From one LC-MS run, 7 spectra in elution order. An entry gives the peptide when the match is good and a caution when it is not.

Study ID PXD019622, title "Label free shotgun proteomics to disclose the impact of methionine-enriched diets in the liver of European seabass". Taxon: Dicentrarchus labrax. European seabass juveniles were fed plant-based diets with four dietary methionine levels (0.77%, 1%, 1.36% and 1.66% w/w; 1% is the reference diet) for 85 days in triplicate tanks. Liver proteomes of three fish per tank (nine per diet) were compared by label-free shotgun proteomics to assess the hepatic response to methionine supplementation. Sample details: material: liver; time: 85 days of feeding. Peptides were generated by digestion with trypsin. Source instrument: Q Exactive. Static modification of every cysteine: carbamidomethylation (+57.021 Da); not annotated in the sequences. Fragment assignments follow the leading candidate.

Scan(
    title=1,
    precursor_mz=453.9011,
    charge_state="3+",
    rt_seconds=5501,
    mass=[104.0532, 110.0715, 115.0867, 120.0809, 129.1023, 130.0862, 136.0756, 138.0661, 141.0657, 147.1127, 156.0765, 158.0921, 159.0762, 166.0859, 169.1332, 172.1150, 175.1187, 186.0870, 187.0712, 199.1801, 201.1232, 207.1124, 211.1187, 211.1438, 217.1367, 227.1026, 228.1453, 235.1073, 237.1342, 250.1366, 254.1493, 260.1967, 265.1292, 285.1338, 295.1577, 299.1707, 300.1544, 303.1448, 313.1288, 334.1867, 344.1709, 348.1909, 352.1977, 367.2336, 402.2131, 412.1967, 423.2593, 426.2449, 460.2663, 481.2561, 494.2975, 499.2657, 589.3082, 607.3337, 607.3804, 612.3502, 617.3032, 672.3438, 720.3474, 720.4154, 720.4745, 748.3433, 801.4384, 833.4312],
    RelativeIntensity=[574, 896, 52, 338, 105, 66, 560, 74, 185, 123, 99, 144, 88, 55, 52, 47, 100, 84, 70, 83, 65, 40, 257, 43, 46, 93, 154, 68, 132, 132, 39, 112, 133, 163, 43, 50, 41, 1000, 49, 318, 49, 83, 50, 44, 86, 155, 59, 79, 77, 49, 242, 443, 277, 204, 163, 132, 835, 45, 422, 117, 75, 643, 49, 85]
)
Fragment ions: 166.0859 (y1) | 303.1448 (y2) | 402.2131 (y3) | 499.2657 (y4) | 250.1366 (y4(2+)) | 612.3502 (y5) | 228.1453 (b2) | 617.3032 (b5) | 748.3433 (b6) | 285.1338 (y2-18) | 481.2561 (y4-18) | 211.1187 (b2-17) | 589.3082 (a5) | 720.3474 (a6) | 211.1438 (int LP) | 227.1026 (int PE) | 237.1342 (int VH) | 334.1867 (int PVH) | 104.0532 (M immonium) | 110.0715 (H immonium) | 120.0809 (F immonium) | 136.0756 (Y immonium)
Candidates:
1) ARPEYMLPVHF | secure
Mods: none
Chemical formula: C64H94N16O15S
Error: +0.7 ppm
Backbone bonds with an ion: 7 of 10
Termini: one end was not made by the enzyme
Stretches of unproven order: A1-R2, P3-Y5

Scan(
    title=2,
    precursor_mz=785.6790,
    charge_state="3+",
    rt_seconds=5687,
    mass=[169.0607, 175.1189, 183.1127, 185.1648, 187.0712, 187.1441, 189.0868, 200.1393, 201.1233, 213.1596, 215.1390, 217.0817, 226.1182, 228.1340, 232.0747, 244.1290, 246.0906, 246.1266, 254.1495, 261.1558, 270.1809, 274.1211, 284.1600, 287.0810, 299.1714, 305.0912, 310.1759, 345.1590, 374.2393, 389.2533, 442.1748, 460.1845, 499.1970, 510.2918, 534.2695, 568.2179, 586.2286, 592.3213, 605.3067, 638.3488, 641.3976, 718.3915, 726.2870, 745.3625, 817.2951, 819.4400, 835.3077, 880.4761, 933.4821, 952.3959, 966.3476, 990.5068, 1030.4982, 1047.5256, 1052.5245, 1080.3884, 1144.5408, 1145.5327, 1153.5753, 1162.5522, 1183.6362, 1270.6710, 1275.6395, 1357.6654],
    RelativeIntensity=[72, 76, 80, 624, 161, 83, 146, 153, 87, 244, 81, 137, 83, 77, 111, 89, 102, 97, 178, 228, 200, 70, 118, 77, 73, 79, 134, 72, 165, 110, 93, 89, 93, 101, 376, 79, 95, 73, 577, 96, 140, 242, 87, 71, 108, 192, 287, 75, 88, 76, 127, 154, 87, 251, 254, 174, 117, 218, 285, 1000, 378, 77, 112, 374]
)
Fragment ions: 261.1558 (y2) | 374.2393 (y3) | 534.2695 (y4) | 605.3067 (y5) | 718.3915 (y6) | 819.4400 (y7) | 933.4821 (y8) | 990.5068 (y9) | 1047.5256 (y10) | 1162.5522 (y11) | 1275.6395 (y12) | 187.0712 (b2) | 460.1845 (b4) | 835.3077 (b8) | 966.3476 (b9) | 1080.3884 (b10) | 244.1290 (y2-17) | 1030.4982 (y10-17) | 1144.5408 (y11-18) | 1145.5327 (y11-17) | 169.0607 (b2-18) | 442.1748 (b4-18) | 499.1970 (b5-18) | 586.2286 (b6-18) | 817.2951 (b8-18) | 187.1441 (int TL-28) | 200.1393 (int NI-28) | 215.1390 (int TL) | 228.1340 (int NI) | 232.0747 (int CA) | 246.0906 (int MN) | 246.1266 (int IC-28) | 274.1211 (int IC) | 287.0810 (int CGS-18) | 305.0912 (int CGS) | 345.1590 (int LAC)
Candidates:
1) EGICGSCAMNIN[+0.9840]GGNTLACLNK | secure
Mods: deamidation on N12
Chemical formula: C92H155N29O35S4
Error: +1.2 ppm
Backbone bonds with an ion: 15 of 21
Stretches of unproven order: E1-G2, I3-C4, G5-A8, N21-K22

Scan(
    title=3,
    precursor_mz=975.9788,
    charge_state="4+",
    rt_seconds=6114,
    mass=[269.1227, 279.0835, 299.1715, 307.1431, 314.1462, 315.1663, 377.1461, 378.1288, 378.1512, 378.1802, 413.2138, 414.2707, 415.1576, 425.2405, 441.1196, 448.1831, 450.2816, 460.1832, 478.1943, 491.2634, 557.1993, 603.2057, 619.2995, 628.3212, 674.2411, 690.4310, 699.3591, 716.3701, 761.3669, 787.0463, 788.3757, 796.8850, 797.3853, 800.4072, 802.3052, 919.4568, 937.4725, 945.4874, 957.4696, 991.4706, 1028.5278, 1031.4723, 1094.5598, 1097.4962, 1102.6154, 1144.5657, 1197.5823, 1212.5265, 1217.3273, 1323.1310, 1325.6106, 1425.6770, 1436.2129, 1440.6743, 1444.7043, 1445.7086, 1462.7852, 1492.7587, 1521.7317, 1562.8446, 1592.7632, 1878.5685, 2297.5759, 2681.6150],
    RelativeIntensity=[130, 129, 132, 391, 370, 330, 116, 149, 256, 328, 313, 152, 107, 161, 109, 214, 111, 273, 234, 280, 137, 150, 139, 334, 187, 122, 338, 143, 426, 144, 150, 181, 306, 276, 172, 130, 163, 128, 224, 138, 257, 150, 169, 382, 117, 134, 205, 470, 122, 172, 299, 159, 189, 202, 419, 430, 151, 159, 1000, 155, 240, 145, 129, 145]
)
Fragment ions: 307.1431 (y2) | 378.1802 (y3) | 491.2634 (y4) | 628.3212 (y5) | 699.3591 (y6) | 800.4072 (y7) | 937.4725 (y8) | 1097.4962 (y9) | 1212.5265 (y10) | 1325.6106 (y11) | 1521.7317 (y13) | 761.3669 (y13(2+)) | 1592.7632 (y14) | 796.8850 (y14(2+)) | 957.4696 (y26(3+)) | 1094.5598 (y30(3+)) | 1031.4723 (b10) | 1144.5657 (b11) | 919.4568 (y8-18) | 788.3757 (y14-17(2+)) | 603.2057 (b6-17) | 674.2411 (b7-17) | 802.3052 (b8-17) | 299.1715 (int AQV) | 314.1462 (int NAQ) | 377.1461 (int N[+0.9840]FN) | 378.1288 (int DN[+0.9840]F) | 413.2138 (int NAQV) | 425.2405 (int PVLD) | 448.1831 (int N[+0.9840]FNA) | 797.3853 (y14(2+) iso1)
Candidates:
1) GADN[+0.9840]FNAQVIILNHPGQINAGYAPVLDCHTAHIACK | favoured
2) GADNFN[+0.9840]AQVIILNHPGQINAGYAPVLDCHTAHIACK | outside chance

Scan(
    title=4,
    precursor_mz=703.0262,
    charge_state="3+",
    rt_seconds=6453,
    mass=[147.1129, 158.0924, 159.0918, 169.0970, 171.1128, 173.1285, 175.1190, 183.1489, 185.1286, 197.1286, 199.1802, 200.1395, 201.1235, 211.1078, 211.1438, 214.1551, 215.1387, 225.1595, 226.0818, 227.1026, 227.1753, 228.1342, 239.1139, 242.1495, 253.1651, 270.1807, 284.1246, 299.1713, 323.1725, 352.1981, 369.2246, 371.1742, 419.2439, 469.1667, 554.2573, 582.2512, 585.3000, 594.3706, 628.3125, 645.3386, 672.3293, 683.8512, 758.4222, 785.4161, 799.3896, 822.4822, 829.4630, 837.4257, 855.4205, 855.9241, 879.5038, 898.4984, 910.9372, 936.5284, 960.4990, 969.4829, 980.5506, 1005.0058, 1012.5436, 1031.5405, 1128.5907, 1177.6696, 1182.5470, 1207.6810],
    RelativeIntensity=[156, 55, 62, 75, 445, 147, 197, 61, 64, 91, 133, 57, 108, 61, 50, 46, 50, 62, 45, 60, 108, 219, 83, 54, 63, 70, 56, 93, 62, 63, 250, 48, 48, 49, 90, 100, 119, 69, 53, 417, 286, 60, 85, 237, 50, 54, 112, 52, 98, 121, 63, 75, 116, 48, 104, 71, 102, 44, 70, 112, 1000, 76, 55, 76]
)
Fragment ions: 175.1190 (y1) | 419.2439 (y3) | 645.3386 (y5) | 323.1725 (y5(2+)) | 758.4222 (y6) | 829.4630 (y7) | 960.4990 (y8) | 1031.5405 (y9) | 1128.5907 (y10) | 683.8512 (y12(2+)) | 855.4205 (y15(2+)) | 171.1128 (b2) | 270.1807 (b3) | 158.0924 (y1-17) | 628.3125 (y5-17) | 910.9372 (y16-17(2+)) | 169.0970 (int PA) | 183.1489 (int IP-28) | 185.1286 (int AI) | 200.1395 (int VQ-28) | 211.1438 (int IP) | 214.1551 (int QL-28) | 227.1026 (int PE) | 228.1342 (int VQ) | 239.1139 (int TH) | 242.1495 (int QL) | 299.1713 (int AVQ) | 371.1742 (int PAMA) | 469.1667 (int N[+0.9840]DTH) | 855.9241 (y15(2+) iso1)
Candidates:
1) VAVQLN[+0.9840]DTHPAMAIPELMR | probable
Mods: deamidation on N6
Chemical formula: C91H151N25O28S2
Error: -1.6 ppm
Backbone bonds with an ion: 12 of 18
Stretches of unproven order: V1-A2, L5-D7, T8-H9, P15-E16, L17-M18

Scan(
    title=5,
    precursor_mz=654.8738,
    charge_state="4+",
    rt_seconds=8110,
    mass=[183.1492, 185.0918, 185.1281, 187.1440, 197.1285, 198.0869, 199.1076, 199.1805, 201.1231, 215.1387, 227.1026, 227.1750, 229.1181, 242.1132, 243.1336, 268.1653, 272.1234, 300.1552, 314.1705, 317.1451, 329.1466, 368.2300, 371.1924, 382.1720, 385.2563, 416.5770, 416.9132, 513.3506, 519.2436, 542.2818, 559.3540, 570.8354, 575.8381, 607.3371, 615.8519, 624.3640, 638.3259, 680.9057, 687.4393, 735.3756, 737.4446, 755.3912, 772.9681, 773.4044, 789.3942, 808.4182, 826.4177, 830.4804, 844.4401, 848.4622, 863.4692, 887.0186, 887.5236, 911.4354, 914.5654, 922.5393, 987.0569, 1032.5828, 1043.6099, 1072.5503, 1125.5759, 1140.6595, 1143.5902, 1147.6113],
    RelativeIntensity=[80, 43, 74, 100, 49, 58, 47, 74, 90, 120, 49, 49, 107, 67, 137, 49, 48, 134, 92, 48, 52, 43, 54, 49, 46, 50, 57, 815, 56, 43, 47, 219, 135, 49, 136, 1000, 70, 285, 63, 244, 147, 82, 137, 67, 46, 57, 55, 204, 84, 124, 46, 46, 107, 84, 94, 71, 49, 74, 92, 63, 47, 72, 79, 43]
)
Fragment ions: 385.2563 (y3) | 513.3506 (y4) | 575.8381 (y10(2+)) | 624.3640 (y11(2+)) | 416.5770 (y11(3+)) | 680.9057 (y12(2+)) | 737.4446 (y13(2+)) | 772.9681 (y14(2+)) | 830.4804 (y15(2+)) | 887.0186 (y16(2+)) | 922.5393 (y17(2+)) | 987.0569 (y18(2+)) | 1043.6099 (y19(2+)) | 317.1451 (b4) | 773.4044 (b8) | 844.4401 (b9) | 1072.5503 (b11) | 1143.5902 (b12) | 368.2300 (y3-17) | 615.8519 (y11-17(2+)) | 198.0869 (b3-18) | 755.3912 (b8-18) | 1125.5759 (b12-18) | 185.1281 (int AL) | 187.1440 (int TL-28) | 197.1285 (int TL-18) | 199.1076 (int PT) | 199.1805 (int LL-28) | 201.1231 (int LD-28) | 215.1387 (int TL) | 227.1750 (int LL) | 229.1181 (int LD) | 243.1336 (int LE) | 300.1552 (int ALD) | 314.1705 (int LEA) | 371.1924 (int ALDA) | 638.3259 (int PARPTD) | 416.9132 (y11(3+) iso1)
Candidates:
1) ASGTTLLEALDAILPPARPTDKPLR | secure
Mods: none
Chemical formula: C116H198N32O36
Error: +0.6 ppm
Backbone bonds with an ion: 13 of 24
Termini: one end was not made by the enzyme
Stretches of unproven order: A1-T4, T5-L6, P16-D21, P23-R25

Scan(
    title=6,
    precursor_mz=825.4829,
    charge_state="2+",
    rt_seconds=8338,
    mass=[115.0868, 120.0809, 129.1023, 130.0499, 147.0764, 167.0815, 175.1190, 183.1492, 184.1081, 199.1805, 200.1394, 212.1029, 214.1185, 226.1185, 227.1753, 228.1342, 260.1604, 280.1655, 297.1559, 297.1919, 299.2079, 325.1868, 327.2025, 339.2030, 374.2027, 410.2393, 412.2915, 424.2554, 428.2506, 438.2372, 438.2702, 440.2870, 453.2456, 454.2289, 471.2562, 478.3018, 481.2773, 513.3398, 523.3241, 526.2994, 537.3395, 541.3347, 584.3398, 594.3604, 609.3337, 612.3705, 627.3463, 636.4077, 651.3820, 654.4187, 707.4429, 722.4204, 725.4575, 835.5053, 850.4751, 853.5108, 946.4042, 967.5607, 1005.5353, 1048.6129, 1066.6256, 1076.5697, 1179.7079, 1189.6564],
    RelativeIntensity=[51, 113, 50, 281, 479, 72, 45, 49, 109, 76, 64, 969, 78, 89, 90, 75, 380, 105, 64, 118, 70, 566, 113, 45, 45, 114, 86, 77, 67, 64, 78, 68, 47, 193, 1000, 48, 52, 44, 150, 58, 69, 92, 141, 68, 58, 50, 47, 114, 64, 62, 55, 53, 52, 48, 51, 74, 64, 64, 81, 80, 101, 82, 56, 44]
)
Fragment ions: 147.0764 (y1) | 260.1604 (y2) | 374.2027 (y3) | 471.2562 (y4) | 584.3398 (y5) | 227.1753 (b2) | 440.2870 (b5) | 541.3347 (b6) | 654.4187 (b7) | 725.4575 (b8) | 853.5108 (b9) | 967.5607 (b11) | 1066.6256 (b12) | 1179.7079 (b13) | 130.0499 (y1-17) | 453.2456 (y4-18) | 454.2289 (y4-17) | 523.3241 (b6-18) | 636.4077 (b7-18) | 707.4429 (b8-18) | 835.5053 (b9-18) | 1048.6129 (b12-18) | 199.1805 (a2) | 412.2915 (a5) | 513.3398 (a6) | 184.1081 (int PN-28) | 200.1394 (int NI-28) | 212.1029 (int PN) | 214.1185 (int GGV) | 228.1342 (int NI) | 325.1868 (int LPN) | 327.2025 (int LGGV) | 424.2554 (int VLPN) | 438.2702 (int LPNI)
Candidates:
1) LLGGVTIAQGGVLPNIQ | secure
Mods: none
Chemical formula: C74H128N20O22
Error: +0.0 ppm
Backbone bonds with an ion: 12 of 16
Termini: one end was not made by the enzyme
Stretches of unproven order: G3-V5

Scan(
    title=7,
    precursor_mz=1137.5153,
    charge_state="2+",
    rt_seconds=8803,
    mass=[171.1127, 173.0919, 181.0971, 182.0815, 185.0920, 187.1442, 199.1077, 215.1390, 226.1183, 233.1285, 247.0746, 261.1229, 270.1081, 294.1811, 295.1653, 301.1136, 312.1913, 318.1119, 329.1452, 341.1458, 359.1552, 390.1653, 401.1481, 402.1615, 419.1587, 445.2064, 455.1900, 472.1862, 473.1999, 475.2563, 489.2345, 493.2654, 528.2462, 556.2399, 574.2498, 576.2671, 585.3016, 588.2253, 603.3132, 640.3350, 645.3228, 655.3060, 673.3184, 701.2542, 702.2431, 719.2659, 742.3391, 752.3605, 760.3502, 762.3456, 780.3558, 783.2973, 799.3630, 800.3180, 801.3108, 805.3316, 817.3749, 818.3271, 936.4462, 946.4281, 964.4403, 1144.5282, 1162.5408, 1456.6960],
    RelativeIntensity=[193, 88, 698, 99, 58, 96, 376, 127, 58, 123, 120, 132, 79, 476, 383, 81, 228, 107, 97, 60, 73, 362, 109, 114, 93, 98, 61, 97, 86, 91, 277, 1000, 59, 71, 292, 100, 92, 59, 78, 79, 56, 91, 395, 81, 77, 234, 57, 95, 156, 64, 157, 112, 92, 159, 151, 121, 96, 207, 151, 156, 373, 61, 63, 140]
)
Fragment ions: 182.0815 (y1) | 295.1653 (y2) | 493.2654 (y4) | 640.3350 (y5) | 1456.6960 (y13) | 247.0746 (b2) | 318.1119 (b3) | 419.1587 (b4) | 719.2659 (b7) | 818.3271 (b8) | 475.2563 (y4-18) | 401.1481 (b4-18) | 472.1862 (b5-18) | 701.2542 (b7-18) | 702.2431 (b7-17) | 800.3180 (b8-18) | 801.3108 (b8-17) | 294.1811 (int PTL-18) | 301.1136 (int AND) | 312.1913 (int PTL) | 329.1452 (int NDV) | 359.1552 (int DATA) | 390.1653 (int PYE) | 402.1615 (int TAND) | 445.2064 (int PSPY) | 489.2345 (int PYEV) | 574.2498 (int PSPYE) | 576.2671 (int PYEVS) | 673.3184 (int PSPYEV)
Candidates:
1) MDATANDVPSPYEVSGFPTLY | probable
Mods: none
Chemical formula: C102H148N22O35S
Error: -1.7 ppm
Backbone bonds with an ion: 9 of 20
Termini: one end was not made by the enzyme
Stretches of unproven order: M1-D2, A5-D7, P9-G16, P18-T19